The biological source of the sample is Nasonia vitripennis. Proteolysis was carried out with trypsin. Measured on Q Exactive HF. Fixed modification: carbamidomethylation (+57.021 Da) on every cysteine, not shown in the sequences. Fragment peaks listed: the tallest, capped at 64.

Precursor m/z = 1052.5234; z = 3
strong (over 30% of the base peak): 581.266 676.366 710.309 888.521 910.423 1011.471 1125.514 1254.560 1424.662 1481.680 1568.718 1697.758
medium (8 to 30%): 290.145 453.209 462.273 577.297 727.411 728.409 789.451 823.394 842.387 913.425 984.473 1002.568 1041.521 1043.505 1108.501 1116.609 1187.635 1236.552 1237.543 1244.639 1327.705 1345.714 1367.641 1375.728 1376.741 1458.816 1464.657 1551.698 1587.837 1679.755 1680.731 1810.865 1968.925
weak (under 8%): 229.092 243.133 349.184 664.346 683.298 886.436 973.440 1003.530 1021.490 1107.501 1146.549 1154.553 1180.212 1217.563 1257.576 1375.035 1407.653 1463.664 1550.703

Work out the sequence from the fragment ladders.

The neutral mass of the precursor (m/z 1052.5234, 3+) is 3154.548 Da.

y series, C-terminal residue first, counted from water plus a proton (19.018):
y2 290.145: +271.127 = a gap, perhaps D + R
y3 453.209: +163.064 = Y
y4 581.266: +128.057 = Q
y5 710.309: +129.043 = E
y6 823.394: +113.085 = L/I
y7 910.423: +87.029 = S
y8 1011.471: +101.048 = T
y9 1125.514: +114.043 = N
y10 1254.560: +129.046 = E
y11 1367.641: +113.081 = L/I
y12 1424.662: +57.021 = G
y13 1481.680: +57.018 = G
y14 1568.718: +87.038 = S
y15 1697.758: +129.040 = E
y 1968.925: +271.167 = a gap, left open
From the last y ion up to MH+: 1186.63 = a gap, left open

b ions in order from the N-terminus, measured from a proton (1.007):
b 349.184: +348.177 = a gap, left open
b 462.273: +113.089 = L/I
b 577.297: +115.024 = D
b 676.366: +99.069 = V
b 789.451: +113.085 = L/I
b 888.521: +99.070 = V
b 1002.568: +114.047 = N
b 1116.609: +114.041 = N
b 1187.635: +71.026 = A
b 1345.714: +158.079 = a gap, perhaps A + S, or G + T
b 1587.837: +242.123 = a gap, perhaps E + L/I, or K + N

Joining the ladders at b 1345.714 and y 1697.758: 113.09 = L/I

From these steps alone: <348.177>LDVLVNNA<158.079>LESGGLENTSLEQY<271.127>. Mass does not tell L from I, so L stands for either.

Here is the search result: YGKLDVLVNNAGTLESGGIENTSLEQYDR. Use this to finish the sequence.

348.177: YGK, 348.180 by calculation
158.079: GT, 158.069 by calculation
271.127: DR, 271.128 by calculation
Calculated mass 3154.542 Da; observed 3154.548 Da.

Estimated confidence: 0.99
Peak identities: y2 = 290.145, y3 = 453.209, y4 = 581.266, y5 = 710.309, y6 = 823.394, y7 = 910.423, y8 = 1011.471, y9 = 1125.514, y10 = 1254.560, y11 = 1367.641, y12 = 1424.662, y13 = 1481.680, y14 = 1568.718, y15 = 1697.758, y18 = 1968.925, b3 = 349.184, b4 = 462.273, b5 = 577.297, b6 = 676.366, b7 = 789.451, b8 = 888.521, b9 = 1002.568, b10 = 1116.609, b11 = 1187.635, b13 = 1345.714, b15 = 1587.837, y9-H2O = 1107.501, y10-H2O = 1236.552, y10-NH3 = 1237.543, y13-H2O = 1463.664, y13-NH3 = 1464.657, y14-H2O = 1550.703, y14-NH3 = 1551.698, y15-H2O = 1679.755, y15-NH3 = 1680.731, b13-H2O = 1327.705, b13-H2O(2+) = 664.346, int(NN) = 229.092, int(LE) = 243.133